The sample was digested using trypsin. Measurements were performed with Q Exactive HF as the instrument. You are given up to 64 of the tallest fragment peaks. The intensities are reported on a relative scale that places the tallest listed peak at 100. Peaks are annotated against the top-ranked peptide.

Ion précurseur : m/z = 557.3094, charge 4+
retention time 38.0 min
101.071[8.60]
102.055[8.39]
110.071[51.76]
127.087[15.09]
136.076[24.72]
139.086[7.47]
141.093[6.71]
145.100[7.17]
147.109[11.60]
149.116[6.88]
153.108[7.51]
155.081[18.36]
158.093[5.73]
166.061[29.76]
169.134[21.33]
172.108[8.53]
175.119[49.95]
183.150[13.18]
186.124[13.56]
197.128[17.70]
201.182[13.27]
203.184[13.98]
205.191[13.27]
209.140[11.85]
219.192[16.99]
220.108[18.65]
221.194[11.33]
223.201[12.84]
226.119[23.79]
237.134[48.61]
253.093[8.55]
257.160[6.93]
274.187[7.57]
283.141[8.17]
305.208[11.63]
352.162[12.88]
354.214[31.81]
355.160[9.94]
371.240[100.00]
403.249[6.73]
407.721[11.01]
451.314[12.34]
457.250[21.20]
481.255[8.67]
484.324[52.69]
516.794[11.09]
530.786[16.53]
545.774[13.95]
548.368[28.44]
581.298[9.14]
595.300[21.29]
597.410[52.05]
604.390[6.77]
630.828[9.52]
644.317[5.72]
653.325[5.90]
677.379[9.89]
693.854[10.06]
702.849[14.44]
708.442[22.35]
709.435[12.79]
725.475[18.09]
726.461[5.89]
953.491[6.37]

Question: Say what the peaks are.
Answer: 175.119 -> y1 +R, 274.187 -> y2 +V, 371.240 -> y3 +P, 186.124 -> y3 2+, 484.324 -> y4 +L, 597.410 -> y5 +L, 725.475 -> y6 +Q, 237.134 -> b2 +VH, 352.162 -> b3 +D, 457.250 -> b5 2+ +EK(+304.21), 530.786 -> b6 2+ +F, 595.300 -> b7 2+ +E, 630.828 -> b8 2+ +A, 702.849 -> b10 2+ +SG, 158.093 -> y1-NH3, 257.160 -> y2-NH3, 354.214 -> y3-NH3, 708.442 -> y6-NH3, 403.249 -> y7-NH3 2+, 693.854 -> b10-H2O 2+, 209.140 -> a2, 127.087 -> internal-GP-CO, 155.081 -> internal-GP, 169.134 -> internal-PV-CO, 197.128 -> internal-PV, 226.119 -> internal-PQ, 253.093 -> internal-HD, 283.141 -> internal-GPQ, 677.379 -> internal-DEK(+304.21), 101.071 -> Q immonium, 102.055 -> E immonium, 110.071 -> H immonium

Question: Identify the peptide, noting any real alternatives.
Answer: VHDEK(+304.21)FEASGPQLLPVR - very high

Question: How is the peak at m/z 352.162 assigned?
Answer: For m/z 352.162, the assignment is b3: the first 3 residues (VHD), charge 1+.